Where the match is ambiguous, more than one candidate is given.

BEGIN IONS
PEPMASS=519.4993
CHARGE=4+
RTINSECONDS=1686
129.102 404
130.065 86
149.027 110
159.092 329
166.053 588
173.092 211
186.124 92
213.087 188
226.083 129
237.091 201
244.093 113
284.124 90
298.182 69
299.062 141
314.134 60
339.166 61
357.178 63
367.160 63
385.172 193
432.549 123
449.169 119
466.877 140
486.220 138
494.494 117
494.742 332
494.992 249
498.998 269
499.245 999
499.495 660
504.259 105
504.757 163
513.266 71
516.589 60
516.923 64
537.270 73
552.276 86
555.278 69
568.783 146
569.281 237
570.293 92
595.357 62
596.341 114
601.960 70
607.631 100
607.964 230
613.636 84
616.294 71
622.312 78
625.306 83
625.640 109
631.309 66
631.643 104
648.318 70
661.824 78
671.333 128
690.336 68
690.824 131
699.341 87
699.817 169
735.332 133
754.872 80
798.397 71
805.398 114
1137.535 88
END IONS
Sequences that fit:
1) QDIKKPAEDEWGKTPDAM(ox): very likely
Modified residues: oxidation on M18 | Formula: C89H139N23O32S | Monoisotopic mass: 2073.9677 Da | Share of listed intensity explained: 43% | Bonds covered: 8 of 17 | Species: Homo sapiens | Specificity: one end was not made by the enzyme
Assigned peaks: 166.053 y1; 237.091 y2; 449.169 y4; 735.332 y7; 244.093 b2; 357.178 b3; 513.266 b9++; 699.341 b12++; 613.636 b16+++; 173.092 y2-CH4SO; 385.172 y4-CH4SO; 486.220 y5-CH4SO; 671.333 y7-CH4SO; 226.083 b2-H2O; 339.166 b3-H2O; 595.357 b5-H2O; 596.341 b5-NH3; 298.182 b5-H2O++; 504.259 b9-H2O++; 504.757 b9-NH3++; 1137.535 b10-NH3; 568.783 b10-H2O++; 569.281 b10-NH3++; 661.824 b11-H2O++; 690.336 b12-H2O++; 690.824 b12-NH3++; 754.872 b13-NH3++; 805.398 b14-NH3++; 284.124 int(PDA); 314.134 int(TPD); 159.092 imm(W)

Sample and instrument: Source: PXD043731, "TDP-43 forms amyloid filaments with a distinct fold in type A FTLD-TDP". Source species: Homo sapiens. The peptides result from digestion with chymotrypsin. Measured on Orbitrap Eclipse (HCD).